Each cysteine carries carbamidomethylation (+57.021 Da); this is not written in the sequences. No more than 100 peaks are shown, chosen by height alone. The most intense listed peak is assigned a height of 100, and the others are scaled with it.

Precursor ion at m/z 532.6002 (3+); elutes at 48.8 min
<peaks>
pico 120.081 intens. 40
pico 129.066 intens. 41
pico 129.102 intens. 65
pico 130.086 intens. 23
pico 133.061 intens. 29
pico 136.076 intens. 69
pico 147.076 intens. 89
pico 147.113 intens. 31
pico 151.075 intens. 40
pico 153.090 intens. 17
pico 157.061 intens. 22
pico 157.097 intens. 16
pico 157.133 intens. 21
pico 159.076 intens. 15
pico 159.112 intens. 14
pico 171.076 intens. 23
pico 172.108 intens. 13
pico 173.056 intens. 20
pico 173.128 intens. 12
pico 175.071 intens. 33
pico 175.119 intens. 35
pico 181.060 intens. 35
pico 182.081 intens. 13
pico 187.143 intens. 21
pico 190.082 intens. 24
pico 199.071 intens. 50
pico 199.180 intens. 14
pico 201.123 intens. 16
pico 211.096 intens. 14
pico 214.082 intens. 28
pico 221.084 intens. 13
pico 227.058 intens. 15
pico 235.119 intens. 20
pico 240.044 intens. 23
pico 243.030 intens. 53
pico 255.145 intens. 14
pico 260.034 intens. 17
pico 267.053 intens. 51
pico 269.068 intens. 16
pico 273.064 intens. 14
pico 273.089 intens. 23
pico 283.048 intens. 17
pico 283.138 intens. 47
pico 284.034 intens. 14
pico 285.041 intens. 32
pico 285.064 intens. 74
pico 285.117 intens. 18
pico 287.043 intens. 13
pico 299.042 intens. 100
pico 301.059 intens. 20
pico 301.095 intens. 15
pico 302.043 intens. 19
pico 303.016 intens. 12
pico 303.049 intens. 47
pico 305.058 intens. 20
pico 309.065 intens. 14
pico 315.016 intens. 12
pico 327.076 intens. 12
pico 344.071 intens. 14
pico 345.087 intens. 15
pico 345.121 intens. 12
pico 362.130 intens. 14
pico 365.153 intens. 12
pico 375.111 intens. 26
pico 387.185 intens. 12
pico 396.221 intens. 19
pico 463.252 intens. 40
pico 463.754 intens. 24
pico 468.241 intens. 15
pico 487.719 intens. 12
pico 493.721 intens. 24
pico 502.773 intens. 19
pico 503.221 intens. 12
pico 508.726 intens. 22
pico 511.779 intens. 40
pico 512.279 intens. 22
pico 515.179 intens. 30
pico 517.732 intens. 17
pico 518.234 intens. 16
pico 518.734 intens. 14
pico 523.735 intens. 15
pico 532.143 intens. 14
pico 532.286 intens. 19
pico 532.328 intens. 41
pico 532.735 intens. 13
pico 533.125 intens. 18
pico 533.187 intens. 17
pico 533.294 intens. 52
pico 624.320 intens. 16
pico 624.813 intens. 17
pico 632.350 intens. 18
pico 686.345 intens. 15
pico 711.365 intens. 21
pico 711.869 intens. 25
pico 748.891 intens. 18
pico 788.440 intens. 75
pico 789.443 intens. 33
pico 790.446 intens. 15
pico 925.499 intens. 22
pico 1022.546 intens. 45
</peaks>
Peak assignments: 175.119 (y1 +R) | 632.350 (y5) | 788.440 (y7 +GV) | 925.499 (y8 +H) | 463.252 (y8(2+)) | 1022.546 (y9 +P) | 511.779 (y9(2+)) | 711.365 (y13(2+)) | 175.071 (b2 +SS) | 502.773 (y9-H2O(2+)) | 624.320 (y11-H2O(2+)) | 624.813 (y11-NH3(2+)) | 157.061 (b2-H2O) | 214.082 (b3-H2O) | 147.076 (a2) | 463.754 (y8(2+) iso1) | 512.279 (y9(2+) iso1) | 711.869 (y13(2+) iso1) | 789.443 (y7 iso1) | 790.446 (y7 iso2)
Peptide candidates:
- SSGVENPHGVWAVTR	0.99
Chemical formula: C69H106N22O22 | Precursor error: -4.0 ppm | Bond coverage: 6 of 14 | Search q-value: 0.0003 | Cleavage: one end was not made by the enzyme | Order taken from the database: G3-N6, G9-V10, W11-T14

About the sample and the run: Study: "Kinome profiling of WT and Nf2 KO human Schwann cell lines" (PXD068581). In terms of species, the sample is from Homo sapiens. The sample: strain: hTERT ipn02.3 2lambda Schwann cell line; material: cultured Schwann cells; genotype: NF2 knockout; clone: NF2 knockout clone 3; medium: DMEM with 10% fetal bovine serum; extract: multiplexed kinase inhibitor bead (MIB) enrichment. Cleavage enzyme: trypsin. Spectra were acquired by HCD fragmentation; the instrument was Q Exactive HF.